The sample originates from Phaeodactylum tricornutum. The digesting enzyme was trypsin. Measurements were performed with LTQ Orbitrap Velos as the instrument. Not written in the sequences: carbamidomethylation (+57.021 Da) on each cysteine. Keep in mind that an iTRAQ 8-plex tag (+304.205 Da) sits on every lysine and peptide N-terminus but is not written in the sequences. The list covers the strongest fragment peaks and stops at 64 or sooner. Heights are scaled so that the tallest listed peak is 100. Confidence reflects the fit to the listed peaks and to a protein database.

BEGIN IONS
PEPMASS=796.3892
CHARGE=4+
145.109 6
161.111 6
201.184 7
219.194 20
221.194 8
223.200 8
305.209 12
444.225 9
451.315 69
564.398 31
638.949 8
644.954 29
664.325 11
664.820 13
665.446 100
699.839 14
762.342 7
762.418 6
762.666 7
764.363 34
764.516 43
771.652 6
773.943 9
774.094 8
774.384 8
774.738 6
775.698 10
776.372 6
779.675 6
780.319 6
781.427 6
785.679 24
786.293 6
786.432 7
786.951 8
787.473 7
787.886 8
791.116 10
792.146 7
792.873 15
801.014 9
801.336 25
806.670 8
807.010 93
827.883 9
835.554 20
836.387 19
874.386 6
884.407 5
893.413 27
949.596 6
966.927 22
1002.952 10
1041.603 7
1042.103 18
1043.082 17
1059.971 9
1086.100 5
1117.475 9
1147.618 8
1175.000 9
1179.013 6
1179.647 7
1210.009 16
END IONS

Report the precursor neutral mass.
3181.528 Da, the result of (m/z minus 1.00728) times 4.

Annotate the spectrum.
y1 +K = 451.32 | y2 +L = 564.40 | y3 +T = 665.45 | y4 +V = 764.52 | y5 +A = 835.55 | y6 +N = 949.60 | y8 +DD = 1179.65 | b8++ = 664.33 | b9++ +A = 699.84 | b10++ +E = 764.36 | b11++ +G = 792.87 | b12++ +S = 836.39 | b13++ +N = 893.41 | b14++ +M[+15.9949] = 966.93 | b16++ +AD = 1059.97 | b17++ +D = 1117.48 | b19++ +NA = 1210.01 | b12-NH3++ = 827.88 | b13-H2O++ = 884.41 | intact tag = 305.21

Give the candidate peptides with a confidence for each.
ARPWYM[+15.9949]SDAEGSNM[+15.9949]ADDNAVTLK (very high)